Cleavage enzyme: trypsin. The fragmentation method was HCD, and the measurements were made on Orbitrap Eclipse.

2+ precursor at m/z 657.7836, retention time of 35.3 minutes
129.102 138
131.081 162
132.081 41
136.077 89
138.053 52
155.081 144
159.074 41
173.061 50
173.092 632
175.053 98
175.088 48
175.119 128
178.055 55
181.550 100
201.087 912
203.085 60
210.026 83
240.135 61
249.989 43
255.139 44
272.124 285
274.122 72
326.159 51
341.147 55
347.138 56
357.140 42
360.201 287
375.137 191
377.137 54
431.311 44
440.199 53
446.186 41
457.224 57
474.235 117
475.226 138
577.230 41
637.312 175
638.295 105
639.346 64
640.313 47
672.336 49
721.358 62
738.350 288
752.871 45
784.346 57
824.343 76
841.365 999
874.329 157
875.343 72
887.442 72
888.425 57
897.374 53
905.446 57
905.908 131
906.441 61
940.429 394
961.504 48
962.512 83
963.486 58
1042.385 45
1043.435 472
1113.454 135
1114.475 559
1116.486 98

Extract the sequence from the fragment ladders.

The 2+ precursor at m/z 657.7836 corresponds to a neutral mass of 1313.553 Da.

Series: y; read from: C-terminus; start: water plus a proton (19.018):
y1 175.119: +156.101 = R
y3 360.201: +185.082 = possibly A + N, or G + Q
y4 474.235: +114.034 = N
y5 637.312: +163.077 = Y
y6 738.350: +101.038 = T
y7 841.365: +103.015 = C
y8 940.429: +99.064 = V
y9 1043.435: +103.006 = C
y10 1114.475: +71.040 = A
From the end of the y ladder to the whole peptide (MH+): 200.08 = possibly A + E

b fragments, read from the N-terminus, starting with one proton (1.007):
b2 201.087: +200.080 = possibly A + E
b3 272.124: +71.037 = A
b4 375.137: +103.013 = C

What the steps support is <gap 200.080>ACVCTYN<gap 185.082>R; they leave the rest open.

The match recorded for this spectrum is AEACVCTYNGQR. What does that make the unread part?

200.080 Da is AE, whose residues add up to 200.080.
185.082 Da is GQ, whose residues add up to 185.080.
Peptide mass: 1313.549 Da (calculated).

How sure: 99%
Explained peaks: [(175.12, "y1"), (360.20, "y3"), (474.24, "y4"), (637.31, "y5"), (738.35, "y6"), (841.37, "y7"), (940.43, "y8"), (1043.44, "y9"), (1114.48, "y10"), (201.09, "b2"), (272.12, "b3"), (375.14, "b4"), (457.22, "y4-NH3"), (824.34, "y7-NH3"), (173.09, "a2"), (347.14, "a4"), (175.05, "AC internal"), (203.09, "CV internal"), (274.12, "ACV internal"), (136.08, "imm. Y")]